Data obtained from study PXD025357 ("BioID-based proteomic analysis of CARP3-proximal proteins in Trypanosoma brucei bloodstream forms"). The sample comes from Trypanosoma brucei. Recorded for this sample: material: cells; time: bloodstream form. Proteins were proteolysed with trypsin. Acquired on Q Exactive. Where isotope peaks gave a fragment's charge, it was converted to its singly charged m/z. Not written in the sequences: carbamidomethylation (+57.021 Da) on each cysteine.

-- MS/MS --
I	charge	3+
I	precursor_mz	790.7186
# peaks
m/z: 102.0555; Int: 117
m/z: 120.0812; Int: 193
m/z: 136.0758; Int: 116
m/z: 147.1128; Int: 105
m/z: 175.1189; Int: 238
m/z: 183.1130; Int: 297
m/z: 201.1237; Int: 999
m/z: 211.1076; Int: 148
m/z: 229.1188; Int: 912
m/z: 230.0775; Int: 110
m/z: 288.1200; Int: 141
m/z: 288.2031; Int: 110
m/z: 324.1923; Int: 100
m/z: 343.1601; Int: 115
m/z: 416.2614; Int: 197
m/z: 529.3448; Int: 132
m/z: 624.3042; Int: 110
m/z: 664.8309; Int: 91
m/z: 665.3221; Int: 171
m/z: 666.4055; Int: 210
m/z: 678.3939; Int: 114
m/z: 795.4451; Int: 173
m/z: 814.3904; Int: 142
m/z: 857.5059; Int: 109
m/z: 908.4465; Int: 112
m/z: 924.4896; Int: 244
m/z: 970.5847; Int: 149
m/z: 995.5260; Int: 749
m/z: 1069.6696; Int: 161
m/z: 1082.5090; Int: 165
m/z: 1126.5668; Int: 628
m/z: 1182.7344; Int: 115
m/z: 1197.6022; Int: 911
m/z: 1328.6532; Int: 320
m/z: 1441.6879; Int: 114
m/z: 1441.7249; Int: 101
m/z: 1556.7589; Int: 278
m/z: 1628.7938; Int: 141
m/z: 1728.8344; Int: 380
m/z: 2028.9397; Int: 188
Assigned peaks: a1 (102.0555) | y1 (175.1189) | a2 (201.1237) | b2-H2O (211.1076) | b2 (229.1188) | internal DN (230.0775) | internal TAD (288.1200) | y2 (288.2031) | b3-H2O (324.1923) | internal IDN (343.1601) | y4 (416.2614) | y5 (529.3448) | b6-H2O (624.3042) | y12++ (664.8309) | y6 (666.4055) | y7 (795.4451) | b8 (814.3904) | y8 (924.4896) | y9 (995.5260) | y10 (1126.5668) | y11 (1197.6022) | y12 (1328.6532) | y13 (1441.7249) | y14 (1556.7589) | y16 (1728.8344) | y19 (2028.9397)
Proposed peptide: EVIDNATADIMAMAEEHLGALR, high
PTMs: none
Formula: C99H164N28O35S2
Mass error: -0.7 ppm
Matched intensity: 79%
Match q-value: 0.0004
Protein: Reticulon-like protein (Tb06.4F7.620, Q585Y2)
Location: 154-175